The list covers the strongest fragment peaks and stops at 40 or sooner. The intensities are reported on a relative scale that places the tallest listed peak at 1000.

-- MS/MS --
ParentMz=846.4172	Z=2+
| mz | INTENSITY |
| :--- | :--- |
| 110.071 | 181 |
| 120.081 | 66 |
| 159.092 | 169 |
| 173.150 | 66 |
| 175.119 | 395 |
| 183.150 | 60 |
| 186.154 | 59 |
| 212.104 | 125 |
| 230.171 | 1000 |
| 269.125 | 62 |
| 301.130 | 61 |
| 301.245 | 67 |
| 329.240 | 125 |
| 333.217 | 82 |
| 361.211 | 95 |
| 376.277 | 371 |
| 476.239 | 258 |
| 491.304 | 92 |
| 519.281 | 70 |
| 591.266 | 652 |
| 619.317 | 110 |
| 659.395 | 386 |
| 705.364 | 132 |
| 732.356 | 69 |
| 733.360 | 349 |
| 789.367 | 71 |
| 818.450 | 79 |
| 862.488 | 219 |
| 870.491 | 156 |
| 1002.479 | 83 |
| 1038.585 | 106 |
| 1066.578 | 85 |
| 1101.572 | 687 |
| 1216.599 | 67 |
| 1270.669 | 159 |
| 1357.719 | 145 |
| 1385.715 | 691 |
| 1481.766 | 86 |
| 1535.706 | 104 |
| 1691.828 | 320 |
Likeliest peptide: (+229.16)-MDDPTVNWSIER, firm
Mods: a TMT 6/10/11-plex tag on the N-terminus; Intensity explained: 48%; Cleavages seen: 6 of 11; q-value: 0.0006; Protein match: Eukaryotic peptide chain release factor GTP-binding subunit ERF3B (GSPT2, Q8IYD1); Position in protein: 351-362; Species: Homo sapiens; Measured neutral mass: 1690.820 Da
Marked peaks: 159.092 [imm W], 175.119 [y1], 230.171 [whole tag], 333.217 [a1], 361.211 [b1], 476.239 [b2], 591.266 [b3], 789.367 [b5], 1002.479 [b7], 1101.572 [y9], 1216.599 [y10], 1691.828 [precursor]

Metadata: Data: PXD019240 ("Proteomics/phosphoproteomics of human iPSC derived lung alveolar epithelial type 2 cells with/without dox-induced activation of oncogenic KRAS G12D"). The sample was sourced from Homo sapiens. Sample details: strain: iPSC line with NKX2-1 GFP and SFTPC tdTomato reporters; material: iPSC-derived alveolar epithelial type 2 cells; genotype: doxycycline-inducible KRAS G12D in AAVS1; extract: whole proteome; tmt mix: doxycycline vs vehicle. Enzyme: trypsin. Instrument used: Q Exactive HF-X. Fragments with a clear isotope pattern were recalculated as singly charged ions.